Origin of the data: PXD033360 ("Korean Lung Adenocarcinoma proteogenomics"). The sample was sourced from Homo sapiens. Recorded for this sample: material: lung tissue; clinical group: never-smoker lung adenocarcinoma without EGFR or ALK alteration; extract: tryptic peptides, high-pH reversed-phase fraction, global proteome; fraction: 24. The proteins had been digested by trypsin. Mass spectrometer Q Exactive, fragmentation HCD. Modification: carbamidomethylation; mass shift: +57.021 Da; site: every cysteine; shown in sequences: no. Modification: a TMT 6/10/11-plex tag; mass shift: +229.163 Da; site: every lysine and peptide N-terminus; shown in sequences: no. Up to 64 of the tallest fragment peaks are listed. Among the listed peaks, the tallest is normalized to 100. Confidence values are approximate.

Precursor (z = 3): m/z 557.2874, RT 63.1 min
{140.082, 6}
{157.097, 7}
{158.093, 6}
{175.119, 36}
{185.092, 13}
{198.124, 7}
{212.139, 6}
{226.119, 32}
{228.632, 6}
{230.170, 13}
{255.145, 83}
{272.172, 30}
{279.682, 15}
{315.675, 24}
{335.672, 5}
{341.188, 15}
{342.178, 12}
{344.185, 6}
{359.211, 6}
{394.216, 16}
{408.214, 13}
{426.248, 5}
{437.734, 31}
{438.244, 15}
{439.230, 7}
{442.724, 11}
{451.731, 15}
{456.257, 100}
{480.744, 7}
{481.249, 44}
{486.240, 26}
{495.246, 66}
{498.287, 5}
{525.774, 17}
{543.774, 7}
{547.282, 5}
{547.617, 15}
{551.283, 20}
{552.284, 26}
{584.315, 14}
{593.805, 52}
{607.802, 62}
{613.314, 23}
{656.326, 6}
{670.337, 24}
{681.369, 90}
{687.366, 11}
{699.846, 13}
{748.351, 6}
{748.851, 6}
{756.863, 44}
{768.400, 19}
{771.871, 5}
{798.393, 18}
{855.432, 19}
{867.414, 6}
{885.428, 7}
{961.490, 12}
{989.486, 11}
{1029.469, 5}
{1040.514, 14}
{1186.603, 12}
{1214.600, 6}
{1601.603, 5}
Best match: ERDGQSSPQPSPR [99%]
PTMs: only the fixed ones; Formula: C65[13C]4H113N22[15N]O25; Theoretical neutral mass: 1668.8383 Da; Intensity explained: 75%; Bond coverage: 11 of 12; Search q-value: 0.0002; Order taken from the database: R2-D3
Identified fragments:
m/z 157.097: internal-SP-CO
m/z 158.093: y1-NH3
m/z 175.119: y1
m/z 185.092: internal-SP
m/z 198.124: internal-PQ-CO
m/z 226.119: internal-PQ
m/z 228.632: y4++
m/z 230.170: whole tag
m/z 255.145: y2-NH3
m/z 272.172: y2
m/z 315.675: b3++
m/z 335.672: b4-NH3++
m/z 341.188: y6++
m/z 342.178: y3-NH3
m/z 344.185: b4++
m/z 359.211: b1
m/z 408.214: b5++
m/z 438.244: y4-H2O
m/z 439.230: y4-NH3
m/z 442.724: b6-H2O++
m/z 451.731: b6++
m/z 456.257: y4
m/z 486.240: b7-H2O++
m/z 495.246: b7++
m/z 498.287: b2-NH3
m/z 543.774: b8++
m/z 551.283: parent-H2O+++
m/z 584.315: y5
m/z 607.802: b9++
m/z 613.314: b3-NH3
m/z 656.326: b10++
m/z 670.337: b4-NH3
m/z 681.369: y6
m/z 687.366: b4
m/z 699.846: b11++
m/z 768.400: y7
m/z 798.393: b5-NH3
m/z 855.432: y8
m/z 885.428: b6-NH3
m/z 961.490: a7
m/z 989.486: b7
m/z 1040.514: y10
m/z 1186.603: a9
m/z 1214.600: b9